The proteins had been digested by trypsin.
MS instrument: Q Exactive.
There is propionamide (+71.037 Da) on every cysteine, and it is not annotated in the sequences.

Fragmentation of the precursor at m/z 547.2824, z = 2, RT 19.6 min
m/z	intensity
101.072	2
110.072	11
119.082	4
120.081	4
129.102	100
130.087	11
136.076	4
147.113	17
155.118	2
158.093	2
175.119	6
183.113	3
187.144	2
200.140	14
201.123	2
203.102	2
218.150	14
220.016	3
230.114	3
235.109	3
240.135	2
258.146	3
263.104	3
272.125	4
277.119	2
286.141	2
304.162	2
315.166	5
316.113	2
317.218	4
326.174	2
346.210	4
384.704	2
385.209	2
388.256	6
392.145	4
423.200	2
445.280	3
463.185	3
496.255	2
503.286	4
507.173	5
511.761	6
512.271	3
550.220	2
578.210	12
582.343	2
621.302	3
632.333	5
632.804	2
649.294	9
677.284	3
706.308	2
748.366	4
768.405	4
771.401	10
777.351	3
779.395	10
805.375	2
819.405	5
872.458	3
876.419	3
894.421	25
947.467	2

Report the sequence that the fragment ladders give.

Neutral mass 1092.550 Da (precursor m/z 547.2824, 2+).

The y series goes from the C-terminus, and its starting value is water plus a proton (19.018):
y1 147.113: +128.095 = K
y2 218.150: +71.037 = A
y3 317.218: +99.068 = V
y4 388.256: +71.038 = A
y5 503.286: +115.030 = D
y7 779.395: +276.109 = a gap consistent with E + F
y8 894.421: +115.026 = D
Intact peptide (MH+) less the final y ion: 199.14 = a gap consistent with A + K

b series, read from the N-terminus, starting from a proton (1.007):
b2 200.140: +199.133 = a gap consistent with A + K
b3 315.166: +115.026 = D
b? 706.308: +391.142 = unidentified residues
b? 876.419: +170.111 = a gap consistent with A + V, or G + L/I
From the final b ion to the whole peptide (MH+ minus water): 199.13 = a gap consistent with A + K

That gives [gap 199.133]D[gap 276.109]DAVAK; these steps do not settle the rest.

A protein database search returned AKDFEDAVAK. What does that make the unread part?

AK weighs 199.132, for the gap of 199.133.
FE weighs 276.111, for the gap of 276.109.
Peptide mass: 1092.545 Da (calculated).

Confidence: firm
Peak labels: 120.08 immonium F | 129.10 y1-H2O | 130.09 y1-NH3 | 147.11 y1 | 183.11 b2-NH3 | 200.14 b2 | 201.12 y2-NH3 | 218.15 y2 | 286.14 int. DAV | 315.17 b3 | 316.11 int. EDA | 317.22 y3 | 388.26 y4 | 392.15 int. DFE | 463.19 int. FEDA | 503.29 y5 | 507.17 int. DFED | 511.76 y9^2+ | 706.31 b6 | 779.40 y7 | 876.42 b8 | 894.42 y8